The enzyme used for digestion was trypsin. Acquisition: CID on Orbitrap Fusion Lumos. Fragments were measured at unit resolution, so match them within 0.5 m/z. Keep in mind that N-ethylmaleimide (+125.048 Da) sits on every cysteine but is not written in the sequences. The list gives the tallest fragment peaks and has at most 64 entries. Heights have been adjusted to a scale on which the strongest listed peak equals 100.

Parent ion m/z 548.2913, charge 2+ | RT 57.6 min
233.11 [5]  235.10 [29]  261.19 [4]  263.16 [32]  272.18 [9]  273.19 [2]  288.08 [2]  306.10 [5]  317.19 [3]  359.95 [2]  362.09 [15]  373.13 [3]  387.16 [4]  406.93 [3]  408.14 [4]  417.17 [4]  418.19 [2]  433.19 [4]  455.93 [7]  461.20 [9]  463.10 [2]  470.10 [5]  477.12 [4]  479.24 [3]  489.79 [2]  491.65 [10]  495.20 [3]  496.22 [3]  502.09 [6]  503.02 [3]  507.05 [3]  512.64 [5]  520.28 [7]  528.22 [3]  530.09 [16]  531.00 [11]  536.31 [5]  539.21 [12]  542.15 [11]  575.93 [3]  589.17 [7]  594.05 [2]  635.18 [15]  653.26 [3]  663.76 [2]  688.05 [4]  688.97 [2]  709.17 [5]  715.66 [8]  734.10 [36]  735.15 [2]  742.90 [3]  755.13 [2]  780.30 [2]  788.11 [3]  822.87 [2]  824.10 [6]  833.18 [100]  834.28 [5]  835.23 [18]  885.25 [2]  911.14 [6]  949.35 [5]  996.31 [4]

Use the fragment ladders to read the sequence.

A neutral mass of 1094.568 Da follows from the precursor at m/z 548.2913 with charge 2+.

y ladder (C-terminus first), start = water + proton (19.018):
y 520.28: +501.26 = an open gap
y 635.18: +114.90 = D
y 734.10: +98.92 = V
y 833.18: +99.08 = V
y 996.31: +163.13 = Y
From the last y ion up to MH+: 99.27 = V

b series, read from the N-terminus, beginning at a proton (1.007):
b2 263.16: +262.15 = a gap consistent with D + F, or D + M(+15.99), or M + M, or V + Y
b3 362.09: +98.93 = V
b4 461.20: +99.11 = V
b 949.35: +488.15 = an open gap
What is left from the last b ion to MH+ less water: 128.21 = K/Q

The complement of y 520.28 lies 373.05 from b 949.35: an open gap

Together the steps give VYVVD{373.05}(K/Q), with each open stretch written as its mass.

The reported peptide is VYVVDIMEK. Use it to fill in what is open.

The gap of 373.05 is IME, calculated 373.167.
Peptide mass: 1094.568 Da (calculated).

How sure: 99%
Annotation: 520.28 -> y(4), 635.18 -> y(5), 734.10 -> y(6), 833.18 -> y(7), 996.31 -> y(8), 263.16 -> b(2), 362.09 -> b(3), 461.20 -> b(4), 949.35 -> b(8), 502.09 -> y(4)-H2O, 235.10 -> a(2), 539.21 -> parent-H2O^2, 503.02 -> y(4)-H2O M+1, 735.15 -> y(6) M+1, 834.28 -> y(7) M+1